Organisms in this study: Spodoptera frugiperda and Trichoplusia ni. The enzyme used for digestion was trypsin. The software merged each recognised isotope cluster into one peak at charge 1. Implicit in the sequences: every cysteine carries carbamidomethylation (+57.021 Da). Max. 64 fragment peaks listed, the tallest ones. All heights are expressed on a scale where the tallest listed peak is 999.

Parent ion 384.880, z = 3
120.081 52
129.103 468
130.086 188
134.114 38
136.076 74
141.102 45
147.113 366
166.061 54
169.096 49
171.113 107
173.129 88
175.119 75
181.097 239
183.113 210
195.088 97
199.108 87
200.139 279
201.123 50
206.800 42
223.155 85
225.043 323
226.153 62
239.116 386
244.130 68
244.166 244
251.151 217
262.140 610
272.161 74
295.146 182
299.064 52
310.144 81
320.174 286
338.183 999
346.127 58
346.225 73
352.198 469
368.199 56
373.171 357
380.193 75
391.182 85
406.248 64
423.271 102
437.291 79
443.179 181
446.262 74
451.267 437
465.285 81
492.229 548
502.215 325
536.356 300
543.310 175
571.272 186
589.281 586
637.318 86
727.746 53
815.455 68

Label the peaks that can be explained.
* 147.113 = y1 +K
* 262.140 = y2 +D
* 391.182 = y3 +E
* 492.229 = y4 +T
* 589.281 = y5 +P
* 295.146 = y5++
* 815.455 = y7 +LL
* 201.123 = b2 +VT
* 338.183 = b3 +H
* 451.267 = b4 +L
* 129.103 = y1-H2O
* 130.086 = y1-NH3
* 244.130 = y2-H2O
* 373.171 = y3-H2O
* 571.272 = y5-H2O
* 183.113 = b2-H2O
* 320.174 = b3-H2O
* 173.129 = a2
* 423.271 = a4
* 171.113 = int(PT-CO)
* 181.097 = int(PT-H2O)
* 199.108 = int(PT)
* 223.155 = int(HL-CO)
* 239.116 = int(TH)
* 251.151 = int(HL)
* 346.127 = int(TED)
* 352.198 = int(THL)
* 443.179 = int(PTED)
* 465.285 = int(THLL)

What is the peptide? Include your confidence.
VTHLLPTEDK - very strong